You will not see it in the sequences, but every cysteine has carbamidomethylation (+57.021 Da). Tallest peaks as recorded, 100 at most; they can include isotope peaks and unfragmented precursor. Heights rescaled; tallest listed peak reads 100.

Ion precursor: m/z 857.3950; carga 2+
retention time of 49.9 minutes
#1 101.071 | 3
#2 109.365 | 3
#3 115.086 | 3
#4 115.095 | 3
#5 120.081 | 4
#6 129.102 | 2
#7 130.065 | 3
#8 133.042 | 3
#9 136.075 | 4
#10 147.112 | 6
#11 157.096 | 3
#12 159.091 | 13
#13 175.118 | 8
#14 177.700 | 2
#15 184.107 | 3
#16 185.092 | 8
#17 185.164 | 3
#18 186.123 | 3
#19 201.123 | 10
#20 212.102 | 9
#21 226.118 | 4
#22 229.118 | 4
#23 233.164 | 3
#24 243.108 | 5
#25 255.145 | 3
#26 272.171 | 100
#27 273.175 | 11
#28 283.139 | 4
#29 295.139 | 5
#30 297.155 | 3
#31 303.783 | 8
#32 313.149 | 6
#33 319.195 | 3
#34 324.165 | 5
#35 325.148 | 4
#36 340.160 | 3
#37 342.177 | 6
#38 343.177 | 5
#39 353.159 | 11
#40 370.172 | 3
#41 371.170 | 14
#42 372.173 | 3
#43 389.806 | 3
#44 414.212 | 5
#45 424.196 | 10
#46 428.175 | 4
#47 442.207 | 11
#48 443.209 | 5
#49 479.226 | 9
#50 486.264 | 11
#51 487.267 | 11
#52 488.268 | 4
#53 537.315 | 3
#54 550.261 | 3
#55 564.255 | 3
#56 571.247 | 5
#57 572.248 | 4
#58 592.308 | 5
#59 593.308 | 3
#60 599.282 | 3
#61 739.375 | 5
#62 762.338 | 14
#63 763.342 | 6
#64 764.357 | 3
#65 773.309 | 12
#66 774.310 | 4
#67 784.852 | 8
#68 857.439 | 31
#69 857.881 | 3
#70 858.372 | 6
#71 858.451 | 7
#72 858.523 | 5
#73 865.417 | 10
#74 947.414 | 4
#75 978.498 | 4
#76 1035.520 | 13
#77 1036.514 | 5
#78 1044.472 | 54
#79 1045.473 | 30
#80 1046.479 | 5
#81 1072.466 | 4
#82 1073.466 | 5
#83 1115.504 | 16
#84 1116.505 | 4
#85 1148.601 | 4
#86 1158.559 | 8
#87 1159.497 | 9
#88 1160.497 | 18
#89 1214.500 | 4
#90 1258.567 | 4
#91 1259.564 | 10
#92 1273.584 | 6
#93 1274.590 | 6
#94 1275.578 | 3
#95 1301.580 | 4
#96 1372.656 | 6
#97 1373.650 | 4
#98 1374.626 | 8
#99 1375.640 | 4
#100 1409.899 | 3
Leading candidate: EVPSWAPGQPDYDPR, very strong
PTMs: none; Formula: C77H108N20O25; Error: -2.3 ppm; Explained intensity: 46%; Bond coverage: 9 of 14; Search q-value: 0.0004; Neutral mass: 1712.775 Da
Marked peaks:
| m/z | ion |
|---|---|
| 101.07 | imm. Q |
| 136.08 | imm. Y |
| 159.09 | imm. W |
| 175.12 | y1 |
| 201.12 | a2 |
| 226.12 | int(APG) |
| 229.12 | b2 |
| 255.15 | y2-17 |
| 272.17 | y2 |
| 273.18 | y2 M+1 |
| 283.14 | int(PGQ) |
| 353.16 | int(PSW-18) |
| 370.17 | y3-17 |
| 371.17 | int(PSW) |
| 372.17 | int(PSW) M+1 |
| 442.21 | int(PSWA) |
| 443.21 | int(PSWA) M+1 |
| 550.26 | y4 |
| 599.28 | b5 |
| 762.34 | y6 |
| 763.34 | y6 M+1 |
| 947.41 | y8 |
| 1044.47 | y9 |
| 1045.47 | y9 M+1 |
| 1046.48 | y9 M+2 |
| 1115.50 | y10 |
| 1116.51 | y10 M+1 |
| 1301.58 | y11 |

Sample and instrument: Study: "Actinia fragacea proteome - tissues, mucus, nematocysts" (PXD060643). The origin of the sample is Actinia fragacea. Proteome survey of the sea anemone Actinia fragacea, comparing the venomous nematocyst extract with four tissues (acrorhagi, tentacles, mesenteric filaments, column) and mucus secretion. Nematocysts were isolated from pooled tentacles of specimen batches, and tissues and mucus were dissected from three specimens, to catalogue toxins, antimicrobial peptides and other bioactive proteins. Sample details: material: nematocysts; extract: SDT buffer protein extract, trypsin digest. Proteins were digested with trypsin. The instrument used was Q Exactive HF.